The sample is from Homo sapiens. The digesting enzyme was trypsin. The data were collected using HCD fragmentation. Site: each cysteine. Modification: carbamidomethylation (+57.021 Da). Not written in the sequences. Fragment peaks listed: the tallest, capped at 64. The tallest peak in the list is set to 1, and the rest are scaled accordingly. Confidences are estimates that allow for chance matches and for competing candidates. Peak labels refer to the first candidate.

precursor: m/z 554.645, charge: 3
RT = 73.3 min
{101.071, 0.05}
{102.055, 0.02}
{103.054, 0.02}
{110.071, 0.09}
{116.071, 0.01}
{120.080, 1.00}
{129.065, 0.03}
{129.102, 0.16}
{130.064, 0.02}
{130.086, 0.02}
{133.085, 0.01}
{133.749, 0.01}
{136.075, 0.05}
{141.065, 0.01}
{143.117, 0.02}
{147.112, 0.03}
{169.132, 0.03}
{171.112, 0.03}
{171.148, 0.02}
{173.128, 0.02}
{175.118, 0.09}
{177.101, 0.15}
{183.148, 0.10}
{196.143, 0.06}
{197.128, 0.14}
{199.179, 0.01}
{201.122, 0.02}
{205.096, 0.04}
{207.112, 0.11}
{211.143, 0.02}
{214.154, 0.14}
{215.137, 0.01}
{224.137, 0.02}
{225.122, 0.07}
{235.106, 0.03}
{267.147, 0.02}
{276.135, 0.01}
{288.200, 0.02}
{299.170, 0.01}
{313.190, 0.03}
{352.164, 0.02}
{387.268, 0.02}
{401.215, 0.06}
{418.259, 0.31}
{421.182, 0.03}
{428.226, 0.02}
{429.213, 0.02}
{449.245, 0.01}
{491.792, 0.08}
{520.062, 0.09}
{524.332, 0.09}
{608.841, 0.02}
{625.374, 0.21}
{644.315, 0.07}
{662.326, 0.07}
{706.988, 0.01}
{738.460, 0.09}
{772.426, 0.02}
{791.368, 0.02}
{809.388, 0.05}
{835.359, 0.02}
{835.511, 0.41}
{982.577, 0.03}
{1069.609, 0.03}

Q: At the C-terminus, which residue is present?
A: Arginine (R).

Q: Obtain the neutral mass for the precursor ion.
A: 1660.913 Da, the result of (m/z minus 1.00728) times 3.

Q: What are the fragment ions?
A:
y1 175.118
y2 288.200
y3 387.268
y4 524.332
y5 625.374
y5²⁺ 313.190
y6 738.460
y7 835.511
y7²⁺ 418.259
y8 982.577
y8²⁺ 491.792
y9 1069.609
y10²⁺ 608.841
b3 299.170
b2-H2O 224.137
b2-NH3 225.122
b4-H2O 428.226
b4-NH3 429.213
b6-H2O 662.326
b7-H2O 809.388
a1 101.071
a2 214.154
int. LG-CO 143.117
int. LG 171.112
int. GF-CO 177.101
int. PI-CO 183.148
int. IT-H2O 197.128
int. GF 205.096
int. FS-CO 207.112
int. PI 211.143
int. IT 215.137
int. FS 235.106
int. GFF 352.164
int. PITH 449.245
immonium H 110.071
immonium F 120.080

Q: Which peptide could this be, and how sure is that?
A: QLGFFSFPITHVLR
P(correct): 0.99

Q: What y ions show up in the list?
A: y1, y2, y3, y4, y5, y6, y7, y8, y9 and y10.

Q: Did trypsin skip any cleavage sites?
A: It has none.

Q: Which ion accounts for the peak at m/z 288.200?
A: The signal at m/z 288.200 is annotated y2: the last 2 residues (LR), charge 1+.

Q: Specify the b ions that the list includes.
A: b3.